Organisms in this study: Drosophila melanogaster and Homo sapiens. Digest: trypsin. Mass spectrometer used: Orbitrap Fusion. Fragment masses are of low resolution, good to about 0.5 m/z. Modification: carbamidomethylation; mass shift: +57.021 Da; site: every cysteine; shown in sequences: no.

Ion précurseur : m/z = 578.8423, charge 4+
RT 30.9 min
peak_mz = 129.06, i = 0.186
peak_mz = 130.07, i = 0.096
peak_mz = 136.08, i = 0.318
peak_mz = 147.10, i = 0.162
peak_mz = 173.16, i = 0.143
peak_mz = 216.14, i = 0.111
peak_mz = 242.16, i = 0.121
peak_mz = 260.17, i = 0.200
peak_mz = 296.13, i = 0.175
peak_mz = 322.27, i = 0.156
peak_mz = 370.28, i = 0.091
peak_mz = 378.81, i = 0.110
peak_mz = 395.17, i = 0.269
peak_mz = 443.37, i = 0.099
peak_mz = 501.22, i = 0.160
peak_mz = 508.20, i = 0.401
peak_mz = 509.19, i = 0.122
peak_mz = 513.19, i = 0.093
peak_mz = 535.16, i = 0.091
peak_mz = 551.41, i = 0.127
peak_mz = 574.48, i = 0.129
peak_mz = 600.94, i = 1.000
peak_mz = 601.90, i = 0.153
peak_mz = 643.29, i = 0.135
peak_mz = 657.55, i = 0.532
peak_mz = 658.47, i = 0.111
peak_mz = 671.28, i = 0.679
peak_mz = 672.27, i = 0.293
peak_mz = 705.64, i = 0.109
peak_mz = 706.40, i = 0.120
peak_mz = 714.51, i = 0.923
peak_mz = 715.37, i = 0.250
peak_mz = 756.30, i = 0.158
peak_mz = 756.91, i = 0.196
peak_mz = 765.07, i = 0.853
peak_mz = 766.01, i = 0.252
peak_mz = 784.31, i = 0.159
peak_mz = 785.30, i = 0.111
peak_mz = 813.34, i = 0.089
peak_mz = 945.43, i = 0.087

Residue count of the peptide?
Residues: 20.

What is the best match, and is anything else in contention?
ASHVLYITNLVRPFTVLQLK [high]

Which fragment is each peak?
y10(2+) at 600.94 | y12(2+) at 714.51 | y13(2+) at 765.07 | b6 at 671.28 | y11(2+) at 657.55 | b5 at 508.20 | Y immonium at 136.08 | b6 13C at 672.27 | b4 at 395.17 | y2 at 260.17 | y1-H2O at 129.06 | b3 at 296.13 | y1 at 147.10 | y4 at 501.22 | b7 at 784.31 | a6 at 643.29 | precursor-H2O(4+) at 574.48 | y9(2+) at 551.41 | b5 13C at 509.19 | y2-H2O at 242.16 | b8(2+) at 443.37 | y3-H2O at 370.28 | y8 at 945.43

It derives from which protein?
Acinus, isoform A (Acn, Q9VJ12, Drosophila melanogaster), residues 443 to 462.

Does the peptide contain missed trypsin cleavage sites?
There are none.

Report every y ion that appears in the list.
y1, y2, y4, y8, y9, y10, y11, y12 and y13.

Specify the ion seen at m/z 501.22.
For m/z 501.22, the assignment is y4: the last 4 residues (LQLK), charge 1+.